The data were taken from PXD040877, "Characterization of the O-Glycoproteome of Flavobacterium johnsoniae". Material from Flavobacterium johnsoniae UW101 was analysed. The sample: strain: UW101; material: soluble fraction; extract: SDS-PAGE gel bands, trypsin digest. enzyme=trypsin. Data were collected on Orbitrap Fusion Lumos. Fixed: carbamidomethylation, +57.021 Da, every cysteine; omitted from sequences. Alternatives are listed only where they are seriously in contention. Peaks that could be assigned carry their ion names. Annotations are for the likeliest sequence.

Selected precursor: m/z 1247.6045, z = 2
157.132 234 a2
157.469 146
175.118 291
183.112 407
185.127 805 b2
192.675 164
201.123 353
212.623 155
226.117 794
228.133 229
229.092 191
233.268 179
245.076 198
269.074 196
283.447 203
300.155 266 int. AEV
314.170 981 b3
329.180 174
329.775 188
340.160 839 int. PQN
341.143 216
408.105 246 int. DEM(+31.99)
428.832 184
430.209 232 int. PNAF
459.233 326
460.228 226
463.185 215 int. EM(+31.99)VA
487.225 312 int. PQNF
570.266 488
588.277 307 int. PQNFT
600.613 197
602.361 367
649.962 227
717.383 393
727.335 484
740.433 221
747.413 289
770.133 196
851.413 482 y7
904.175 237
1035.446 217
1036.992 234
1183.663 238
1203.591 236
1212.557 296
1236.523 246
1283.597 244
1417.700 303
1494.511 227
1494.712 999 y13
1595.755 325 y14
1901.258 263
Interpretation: IAEVPQNFTPNAFVDEM(+31.99)VAELK [0.40]
Observed mass: 2493.194 Da